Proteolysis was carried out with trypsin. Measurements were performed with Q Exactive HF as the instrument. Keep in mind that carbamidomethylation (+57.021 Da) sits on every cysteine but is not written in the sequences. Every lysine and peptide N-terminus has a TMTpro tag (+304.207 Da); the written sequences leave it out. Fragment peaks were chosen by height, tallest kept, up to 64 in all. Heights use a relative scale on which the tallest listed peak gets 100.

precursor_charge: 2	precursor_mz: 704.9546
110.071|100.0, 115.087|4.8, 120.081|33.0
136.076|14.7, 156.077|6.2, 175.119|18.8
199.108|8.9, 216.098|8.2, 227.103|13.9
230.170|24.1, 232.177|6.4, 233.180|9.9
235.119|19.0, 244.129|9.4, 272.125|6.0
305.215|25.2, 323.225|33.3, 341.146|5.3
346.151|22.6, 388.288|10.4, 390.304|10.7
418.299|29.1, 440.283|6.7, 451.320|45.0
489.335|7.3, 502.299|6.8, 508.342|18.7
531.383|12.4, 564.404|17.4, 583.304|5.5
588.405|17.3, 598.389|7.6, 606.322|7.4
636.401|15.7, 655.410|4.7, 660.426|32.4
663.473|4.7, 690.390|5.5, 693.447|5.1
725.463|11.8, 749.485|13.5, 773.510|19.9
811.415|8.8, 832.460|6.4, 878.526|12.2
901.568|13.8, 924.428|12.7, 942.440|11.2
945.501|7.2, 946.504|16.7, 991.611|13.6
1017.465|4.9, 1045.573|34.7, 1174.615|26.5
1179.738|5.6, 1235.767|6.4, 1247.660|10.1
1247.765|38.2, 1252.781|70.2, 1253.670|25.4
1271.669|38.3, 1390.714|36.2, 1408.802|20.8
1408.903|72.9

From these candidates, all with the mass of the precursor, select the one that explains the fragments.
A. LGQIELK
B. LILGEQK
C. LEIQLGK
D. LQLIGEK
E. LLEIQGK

Choose E, LLEIQGK. Ion matches (b and y): 5 for A, 5 for B, 7 for C, 3 for D and 11 for E.

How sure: 98%
Peaks accounted for: [(451.320, "y1"), (508.342, "y2"), (636.401, "y3"), (749.485, "y4"), (878.526, "y5"), (991.611, "y6"), (418.299, "b1"), (531.383, "b2"), (660.426, "b3"), (773.510, "b4"), (901.568, "b5"), (390.304, "a1"), (1408.903, "parent"), (305.215, "whole tag")]